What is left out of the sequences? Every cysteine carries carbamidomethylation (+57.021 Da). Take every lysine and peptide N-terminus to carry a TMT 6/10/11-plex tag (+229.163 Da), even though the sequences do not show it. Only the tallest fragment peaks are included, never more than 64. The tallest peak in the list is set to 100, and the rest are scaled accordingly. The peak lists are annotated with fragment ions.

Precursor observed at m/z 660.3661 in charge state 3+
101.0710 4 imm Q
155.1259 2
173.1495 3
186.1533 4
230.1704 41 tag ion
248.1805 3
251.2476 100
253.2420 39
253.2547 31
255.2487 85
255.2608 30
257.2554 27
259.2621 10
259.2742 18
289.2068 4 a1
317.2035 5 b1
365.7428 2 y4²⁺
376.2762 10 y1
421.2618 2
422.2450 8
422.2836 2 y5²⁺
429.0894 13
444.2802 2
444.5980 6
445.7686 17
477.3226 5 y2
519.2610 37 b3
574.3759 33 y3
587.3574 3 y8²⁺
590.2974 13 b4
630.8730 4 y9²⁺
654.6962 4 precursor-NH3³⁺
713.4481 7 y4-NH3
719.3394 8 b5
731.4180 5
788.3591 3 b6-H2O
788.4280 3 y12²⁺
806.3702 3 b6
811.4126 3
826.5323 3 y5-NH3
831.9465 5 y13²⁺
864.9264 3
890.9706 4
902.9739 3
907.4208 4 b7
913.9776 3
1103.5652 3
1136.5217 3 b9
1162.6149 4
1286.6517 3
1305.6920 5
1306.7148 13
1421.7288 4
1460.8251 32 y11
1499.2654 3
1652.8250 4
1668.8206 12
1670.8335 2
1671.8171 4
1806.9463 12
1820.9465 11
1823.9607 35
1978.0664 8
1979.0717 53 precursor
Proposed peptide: SSN(deam)AESTQTIRPTK (high, 99%)
Modified residues: deamidation on N3; Error: +1.4 ppm; Intensity explained: 35%; Residues whose order the peaks leave open: Q8-T9

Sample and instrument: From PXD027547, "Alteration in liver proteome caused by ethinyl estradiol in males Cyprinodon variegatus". In terms of species, the sample is from Cyprinodon variegatus. Experimental condition: run type: fraction series; material: liver; sex: male; TMT mix: 5 ethinyl estradiol 100 ng/L pools and 5 solvent control (DMSO) pools; time: 7 days exposure. The enzyme used for digestion was trypsin. What were the spectra measured on? LTQ Orbitrap Elite.